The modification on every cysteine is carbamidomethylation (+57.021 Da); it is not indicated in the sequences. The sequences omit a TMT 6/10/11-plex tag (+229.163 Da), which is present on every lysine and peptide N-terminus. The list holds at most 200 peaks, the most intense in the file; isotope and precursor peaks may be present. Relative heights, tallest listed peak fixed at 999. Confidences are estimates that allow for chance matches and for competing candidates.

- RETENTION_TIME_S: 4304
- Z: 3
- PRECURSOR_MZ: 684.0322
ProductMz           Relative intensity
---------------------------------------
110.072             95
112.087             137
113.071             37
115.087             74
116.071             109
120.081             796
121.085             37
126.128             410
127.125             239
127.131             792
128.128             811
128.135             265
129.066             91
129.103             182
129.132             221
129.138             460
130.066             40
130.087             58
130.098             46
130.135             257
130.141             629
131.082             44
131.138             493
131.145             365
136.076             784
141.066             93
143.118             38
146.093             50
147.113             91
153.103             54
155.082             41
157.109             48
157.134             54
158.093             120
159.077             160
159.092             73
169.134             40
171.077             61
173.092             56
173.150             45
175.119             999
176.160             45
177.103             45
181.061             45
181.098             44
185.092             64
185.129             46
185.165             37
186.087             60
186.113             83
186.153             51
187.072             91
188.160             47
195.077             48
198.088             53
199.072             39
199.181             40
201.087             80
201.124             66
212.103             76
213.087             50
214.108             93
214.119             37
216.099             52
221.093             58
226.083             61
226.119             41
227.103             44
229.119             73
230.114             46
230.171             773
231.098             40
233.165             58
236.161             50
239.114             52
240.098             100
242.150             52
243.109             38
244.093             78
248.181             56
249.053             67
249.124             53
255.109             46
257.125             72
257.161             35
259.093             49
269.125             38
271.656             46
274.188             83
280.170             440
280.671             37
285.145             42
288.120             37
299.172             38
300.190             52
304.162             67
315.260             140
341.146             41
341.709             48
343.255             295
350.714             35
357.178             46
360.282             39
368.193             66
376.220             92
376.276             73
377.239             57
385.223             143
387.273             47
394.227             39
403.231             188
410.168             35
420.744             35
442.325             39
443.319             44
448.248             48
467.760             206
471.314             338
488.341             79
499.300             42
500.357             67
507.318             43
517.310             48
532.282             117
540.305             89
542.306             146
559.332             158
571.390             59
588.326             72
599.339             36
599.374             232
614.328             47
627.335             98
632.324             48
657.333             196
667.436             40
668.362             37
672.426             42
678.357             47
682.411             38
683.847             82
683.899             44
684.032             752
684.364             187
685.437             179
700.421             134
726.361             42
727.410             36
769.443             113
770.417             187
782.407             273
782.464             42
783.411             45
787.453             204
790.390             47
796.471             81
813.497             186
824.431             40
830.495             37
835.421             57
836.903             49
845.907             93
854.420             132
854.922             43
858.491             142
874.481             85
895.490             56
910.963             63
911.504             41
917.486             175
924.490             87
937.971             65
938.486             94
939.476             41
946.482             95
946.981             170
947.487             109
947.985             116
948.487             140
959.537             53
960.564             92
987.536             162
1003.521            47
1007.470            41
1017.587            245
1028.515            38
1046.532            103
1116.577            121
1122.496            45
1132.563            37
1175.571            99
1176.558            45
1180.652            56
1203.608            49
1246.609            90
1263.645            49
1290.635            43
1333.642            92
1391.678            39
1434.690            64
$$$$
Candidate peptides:
1) LQQTSAEEFLDRVER, 99%
Elemental formula: C85[13C]4H145N24[15N]O30
Monoisotopic mass: 2049.0694 Da
Precursor mass error: +2.6 ppm
Explained intensity: 63%
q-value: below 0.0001
Neutral mass: 2049.075 Da
Residues whose order the peaks leave open: L10-D11
Explained peaks:
imm(R-NH3) 112.087
imm(F) 120.081
imm(F) isotope 121.085
tag reporter 126.128
tag reporter 127.125
tag reporter 127.131
tag reporter 128.128
tag reporter 128.135
tag reporter 129.132
tag reporter 129.138
tag reporter 130.135
tag reporter 130.141
int SA-CO 131.082
tag reporter 131.138
tag reporter 131.145
int SA-H2O 141.066
y1-H2O 157.109
y1-NH3 158.093
int SA 159.077
int AE-CO 173.092
y1 175.119
int AE 201.087
int LD-CO 201.124
int QT-H2O 212.103
int LD 229.119
int QT 230.114
whole tag 230.171
int EE-CO 231.098
int QQ 257.125
int EE 259.093
y4-NH3 2+ 271.656
y4 2+ 280.170
y4 2+ isotope 280.671
int SAE 288.120
y2 304.162
a1 315.260
b1 343.255
y3-H2O 385.223
y6 2+ 394.227
y3 403.231
a2 443.319
y7 2+ 467.760
b2 471.314
y8 2+ 532.282
y4-NH3 542.306
y4 559.332
b3 599.374
y10 2+ 632.324
y5-NH3 657.333
a4 672.426
precursor-NH3 3+ 678.357
b4-H2O 682.411
precursor 3+ 684.032
precursor 3+ isotope 684.364
b4 700.421
y12 2+ 726.361
b5-H2O 769.443
b5 787.453
y13 2+ 790.390
b12 2+ 824.431
a6 830.495
y14-NH3 2+ 845.907
y14 2+ 854.420
y14 2+ isotope 854.922
b6 858.491
y7-NH3 917.486
b14 2+ 938.486
a7 959.537
b7 987.536
y8-NH3 1046.532
b8 1116.577
y9-NH3 1175.571
b9-NH3 1246.609
b9 1263.645
y11-NH3 1333.642
y12-NH3 1434.690

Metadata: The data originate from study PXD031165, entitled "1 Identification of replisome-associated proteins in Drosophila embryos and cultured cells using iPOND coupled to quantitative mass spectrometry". Source species: Drosophila melanogaster. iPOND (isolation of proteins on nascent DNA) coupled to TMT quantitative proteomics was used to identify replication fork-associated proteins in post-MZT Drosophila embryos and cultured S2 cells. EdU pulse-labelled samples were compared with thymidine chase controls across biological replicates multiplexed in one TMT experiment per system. Sample conditions: extract: iPOND streptavidin pull-down of EdU-labelled nascent chromatin; multiplexed conditions: EdU pulse and thymidine chase replicates. Protease: trypsin. Peptides were fragmented with HCD.